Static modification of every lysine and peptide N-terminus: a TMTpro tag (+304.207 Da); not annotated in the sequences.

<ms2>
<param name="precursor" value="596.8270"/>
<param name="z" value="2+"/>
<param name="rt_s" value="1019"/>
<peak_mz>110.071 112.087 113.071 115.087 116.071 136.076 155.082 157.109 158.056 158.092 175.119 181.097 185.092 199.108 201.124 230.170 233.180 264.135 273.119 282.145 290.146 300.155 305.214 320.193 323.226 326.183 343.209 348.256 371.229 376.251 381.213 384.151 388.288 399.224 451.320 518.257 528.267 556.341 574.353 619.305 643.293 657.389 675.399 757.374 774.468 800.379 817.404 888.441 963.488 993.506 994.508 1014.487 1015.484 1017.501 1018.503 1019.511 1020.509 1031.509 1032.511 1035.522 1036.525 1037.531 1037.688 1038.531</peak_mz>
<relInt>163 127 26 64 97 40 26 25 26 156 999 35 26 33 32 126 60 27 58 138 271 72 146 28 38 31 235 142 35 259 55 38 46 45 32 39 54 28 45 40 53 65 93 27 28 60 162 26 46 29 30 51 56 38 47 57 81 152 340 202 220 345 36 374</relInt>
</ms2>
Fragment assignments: y1 (175.12) | y2 (290.15) | y4 (518.26) | y5 (619.31) | y7 (817.40) | b1 (376.25) | b3 (574.35) | b4 (675.40) | b5 (774.47) | y1-H2O (157.11) | y1-NH3 (158.09) | y2-NH3 (273.12) | y7-NH3 (800.38) | b3-H2O (556.34) | b4-H2O (657.39) | a1 (348.26) | internal PTT-H2O (282.15) | internal PTT (300.16) | internal PTTV (399.22) | internal PTTVE (528.27) | internal PTTVED (643.29) | imm. R-NH3 (112.09) | whole tag (305.21)
Likeliest peptide: APTTVEDR
Certainty: 99%
Competing matches: none in contention
PTMs: only the fixed ones
Calculated monoisotopic mass: 1191.6420 Da
Precursor error: -2.1 ppm
Bonds covered: 6 of 7
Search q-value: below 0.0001
From protein: Golgi reassembly-stacking protein 2 (GORASP2, Q9H8Y8)
Location: 421-428
Measured neutral mass: 1191.639 Da
Stretches of unproven order: P2-T3

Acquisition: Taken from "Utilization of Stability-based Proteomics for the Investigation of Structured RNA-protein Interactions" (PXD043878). The sample was obtained from Homo sapiens. Experimental condition: strain: LNCaP; material: nuclear lysate. The sample was digested using trypsin. Note that the data were acquired on Orbitrap Exploris 480 with HCD fragmentation.